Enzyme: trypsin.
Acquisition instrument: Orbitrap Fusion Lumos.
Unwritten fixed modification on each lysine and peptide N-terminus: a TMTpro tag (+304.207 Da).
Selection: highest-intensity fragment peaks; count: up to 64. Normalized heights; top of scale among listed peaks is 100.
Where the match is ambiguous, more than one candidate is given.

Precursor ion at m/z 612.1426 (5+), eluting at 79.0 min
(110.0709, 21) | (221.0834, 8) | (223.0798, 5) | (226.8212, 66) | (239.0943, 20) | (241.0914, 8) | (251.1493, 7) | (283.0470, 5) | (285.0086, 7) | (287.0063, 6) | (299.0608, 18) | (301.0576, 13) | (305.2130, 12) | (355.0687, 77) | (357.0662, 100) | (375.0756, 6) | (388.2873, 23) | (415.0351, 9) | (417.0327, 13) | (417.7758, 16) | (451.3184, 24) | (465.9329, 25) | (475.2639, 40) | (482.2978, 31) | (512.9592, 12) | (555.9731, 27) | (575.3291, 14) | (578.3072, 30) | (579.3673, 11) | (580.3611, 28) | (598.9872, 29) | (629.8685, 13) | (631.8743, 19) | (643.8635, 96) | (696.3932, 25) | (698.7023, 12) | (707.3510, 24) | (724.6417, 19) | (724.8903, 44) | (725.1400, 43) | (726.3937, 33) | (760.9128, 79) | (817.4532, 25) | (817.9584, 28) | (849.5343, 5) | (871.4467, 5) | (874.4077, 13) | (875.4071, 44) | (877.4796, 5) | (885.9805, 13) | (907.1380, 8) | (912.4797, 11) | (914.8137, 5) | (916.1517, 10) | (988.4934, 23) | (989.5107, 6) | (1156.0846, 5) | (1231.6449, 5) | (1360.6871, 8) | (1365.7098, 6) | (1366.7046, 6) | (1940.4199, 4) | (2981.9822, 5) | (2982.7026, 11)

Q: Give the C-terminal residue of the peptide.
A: Residue: arginine (R).

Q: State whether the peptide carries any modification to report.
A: Nope.

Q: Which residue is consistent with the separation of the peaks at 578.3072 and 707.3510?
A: A difference of 129.0438 is observed; it matches glutamate (E), residue mass 129.0426.

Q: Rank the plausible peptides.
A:
1) TGDEFKHLEELADEINKR (high, 99%)

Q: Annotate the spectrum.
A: 643.8635 b6(2+), 760.9128 y10(2+), 475.2639 b7(3+), 482.2978 y5(2+), 578.3072 b3, 598.9872 b10(3+), 817.9584 y11(2+)+i, 555.9731 b9(3+), 817.4532 y11(2+), 696.3932 y9(2+), 707.3510 b4, 110.0709 H immonium, 631.8743 y8(2+), 417.7758 y4(2+), 575.3291 y7(2+), 885.9805 y12(2+), 698.7023 b13(3+), 512.9592 b8(3+), 305.2130 intact tag

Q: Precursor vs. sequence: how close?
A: We calculate m/z 612.1425, so the error is +0.2 ppm.

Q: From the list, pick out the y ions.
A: y4, y5, y7, y8, y9, y10, y11 and y12.

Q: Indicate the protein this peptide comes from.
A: Lipoprotein signal peptidase (lspA, Q6MIB9), residues 274 to 291.